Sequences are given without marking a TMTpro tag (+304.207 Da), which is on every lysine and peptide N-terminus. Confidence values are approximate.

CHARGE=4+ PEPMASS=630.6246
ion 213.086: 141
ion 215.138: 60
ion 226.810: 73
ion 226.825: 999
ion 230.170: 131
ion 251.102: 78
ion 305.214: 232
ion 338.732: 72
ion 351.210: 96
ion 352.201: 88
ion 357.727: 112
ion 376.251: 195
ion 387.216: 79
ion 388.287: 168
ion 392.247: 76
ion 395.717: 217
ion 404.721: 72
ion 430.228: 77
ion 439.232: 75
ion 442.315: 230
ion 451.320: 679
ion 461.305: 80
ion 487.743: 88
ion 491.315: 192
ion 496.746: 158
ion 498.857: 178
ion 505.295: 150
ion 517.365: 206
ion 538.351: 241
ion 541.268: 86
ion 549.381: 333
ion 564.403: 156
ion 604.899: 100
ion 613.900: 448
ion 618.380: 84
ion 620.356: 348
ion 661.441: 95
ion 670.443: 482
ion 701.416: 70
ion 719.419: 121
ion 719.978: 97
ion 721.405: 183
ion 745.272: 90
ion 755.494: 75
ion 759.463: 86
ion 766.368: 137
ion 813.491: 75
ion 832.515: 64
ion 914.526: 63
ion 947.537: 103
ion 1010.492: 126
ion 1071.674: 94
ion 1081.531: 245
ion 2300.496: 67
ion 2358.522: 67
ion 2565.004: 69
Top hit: SVETSSDAVIETLKK
Est. probability: 99%
Calculated monoisotopic mass: 2518.4676 Da | Precursor mass error: +0.7 ppm | Share of listed intensity explained: 45% | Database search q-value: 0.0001 | Protein's organism: Bdellovibrio bacteriovorus | Observed mass: 2518.469 Da
Peak identities:
ion	m/z
y1	451.320
y6^2+	670.443
y5^2+	613.900
b3	620.356
y4^2+	549.381
b8	1081.531
whole tag	305.214
y2^2+	442.315
b2	491.315
b4	721.405
y3^2+	498.857
b7	1010.492
y5-18^2+	604.899
y7^2+	719.978
y6-18^2+	661.441
b1	392.247
y8^2+	755.494
internal TL	215.138

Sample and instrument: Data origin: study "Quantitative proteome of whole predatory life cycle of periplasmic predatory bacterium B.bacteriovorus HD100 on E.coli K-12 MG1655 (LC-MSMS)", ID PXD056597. This one is from Bdellovibrio bacteriovorus HD100. Experimental condition: strain: HD100 and K-12 MG1655; material: cell pellet; genotype: wild type; medium: Ca/HEPES buffer. The proteins underwent trypsin digestion. Which instrument? Orbitrap Fusion Lumos.